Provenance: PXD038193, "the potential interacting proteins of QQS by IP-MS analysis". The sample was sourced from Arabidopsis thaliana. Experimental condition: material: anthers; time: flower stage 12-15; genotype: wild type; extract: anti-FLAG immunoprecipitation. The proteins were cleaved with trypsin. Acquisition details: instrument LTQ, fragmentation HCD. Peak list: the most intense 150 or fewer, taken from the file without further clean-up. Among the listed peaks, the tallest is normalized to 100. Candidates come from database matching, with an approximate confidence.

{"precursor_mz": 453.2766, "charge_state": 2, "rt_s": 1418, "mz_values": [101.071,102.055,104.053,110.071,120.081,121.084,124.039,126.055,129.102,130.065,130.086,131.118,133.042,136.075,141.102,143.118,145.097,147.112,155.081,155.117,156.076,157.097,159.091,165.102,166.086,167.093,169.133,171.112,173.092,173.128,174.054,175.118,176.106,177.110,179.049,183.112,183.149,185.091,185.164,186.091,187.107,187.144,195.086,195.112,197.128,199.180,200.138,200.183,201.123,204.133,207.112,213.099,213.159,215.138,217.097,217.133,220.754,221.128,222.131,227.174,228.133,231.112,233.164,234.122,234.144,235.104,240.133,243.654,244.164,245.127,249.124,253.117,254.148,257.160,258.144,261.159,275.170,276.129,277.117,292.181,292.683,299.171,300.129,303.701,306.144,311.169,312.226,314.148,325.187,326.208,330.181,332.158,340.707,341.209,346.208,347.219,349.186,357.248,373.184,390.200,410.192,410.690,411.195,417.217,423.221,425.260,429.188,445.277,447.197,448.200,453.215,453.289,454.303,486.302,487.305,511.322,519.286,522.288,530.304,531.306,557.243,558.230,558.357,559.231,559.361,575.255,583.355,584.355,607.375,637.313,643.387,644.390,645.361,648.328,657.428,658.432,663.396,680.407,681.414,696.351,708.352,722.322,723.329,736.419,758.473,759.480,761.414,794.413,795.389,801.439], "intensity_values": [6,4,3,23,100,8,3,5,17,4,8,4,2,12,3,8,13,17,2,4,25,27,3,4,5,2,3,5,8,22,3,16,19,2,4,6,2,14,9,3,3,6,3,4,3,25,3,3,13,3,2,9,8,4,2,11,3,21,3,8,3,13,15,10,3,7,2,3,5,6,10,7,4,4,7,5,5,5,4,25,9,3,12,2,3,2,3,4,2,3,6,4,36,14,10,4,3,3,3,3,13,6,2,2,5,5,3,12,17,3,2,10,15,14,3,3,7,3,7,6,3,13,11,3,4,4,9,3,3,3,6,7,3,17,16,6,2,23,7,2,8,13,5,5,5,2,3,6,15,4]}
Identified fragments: 101.071 = Q immonium; 120.081 = F immonium; 121.084 = F immonium isotope; 129.102 = y1-H2O+; 130.086 = y1-NH3+; 147.112 = y1+; 221.128 = a2+; 222.131 = a2+ isotope; 231.112 = b2-H2O+; 249.124 = b2+; 257.160 = y2-H2O+; 258.144 = y2-NH3+; 275.170 = y2+; 299.171 = int(VAQ); 312.226 = int(VIV); 330.181 = b3-H2O+; 346.208 = y3+; 445.277 = y4+; 558.357 = y5+; 559.361 = y5+ isotope; 657.428 = y6+; 658.432 = y6+ isotope; 758.473 = y7+; 759.480 = y7+ isotope
Sequences that fit:
  FTVIVAQK (confidence 99%)
Modifications: none
Formula: C43H72N10O11
Monoisotopic mass: 904.5382 Da
Precursor mass error: +0.5 ppm
Explained intensity: 25%
Bonds covered: 7 of 7
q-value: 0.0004
Precursor neutral mass: 904.539 Da